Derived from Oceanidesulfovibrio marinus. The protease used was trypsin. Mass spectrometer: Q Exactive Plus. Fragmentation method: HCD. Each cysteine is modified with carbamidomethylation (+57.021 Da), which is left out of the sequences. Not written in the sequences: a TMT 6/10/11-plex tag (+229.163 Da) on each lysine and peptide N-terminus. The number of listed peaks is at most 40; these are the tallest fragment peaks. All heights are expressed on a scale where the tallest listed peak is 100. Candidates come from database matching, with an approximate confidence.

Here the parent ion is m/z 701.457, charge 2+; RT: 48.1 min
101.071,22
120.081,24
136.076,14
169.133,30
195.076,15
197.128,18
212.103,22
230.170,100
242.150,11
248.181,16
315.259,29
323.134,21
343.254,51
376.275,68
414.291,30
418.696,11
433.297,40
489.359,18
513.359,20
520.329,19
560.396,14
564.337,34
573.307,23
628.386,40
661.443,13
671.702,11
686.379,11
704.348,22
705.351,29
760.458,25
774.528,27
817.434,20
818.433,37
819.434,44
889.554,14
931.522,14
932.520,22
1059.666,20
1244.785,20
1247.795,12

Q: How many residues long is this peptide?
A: 9 residues.

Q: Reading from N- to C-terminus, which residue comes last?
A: The residue is lysine (K).

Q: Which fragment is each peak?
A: 376.275 -> y1 +K, 489.359 -> y2 +I, 560.396 -> y3 +A, 661.443 -> y4 +T, 774.528 -> y5 +L, 889.554 -> y6 +D, 1059.666 -> y8 +AV, 343.254 -> b1 +I, 414.291 -> b2 +A, 513.359 -> b3 +V, 628.386 -> b4 +D, 315.259 -> a1, 230.170 -> whole tag

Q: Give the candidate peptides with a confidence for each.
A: IAVDLTAIK
Estimated confidence: secure
Alternative assignments: n/a

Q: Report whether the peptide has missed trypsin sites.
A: Missed sites: 0.

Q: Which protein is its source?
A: histidine kinase (DQK91_01155, A0A6P1ZMP8), residues 504 to 512 (not unique: other genes encoding it, 1).

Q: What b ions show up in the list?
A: b1, b2, b3 and b4.

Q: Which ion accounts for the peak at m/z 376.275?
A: The signal at m/z 376.275 corresponds to y1, namely the last residue (K), charge 1+.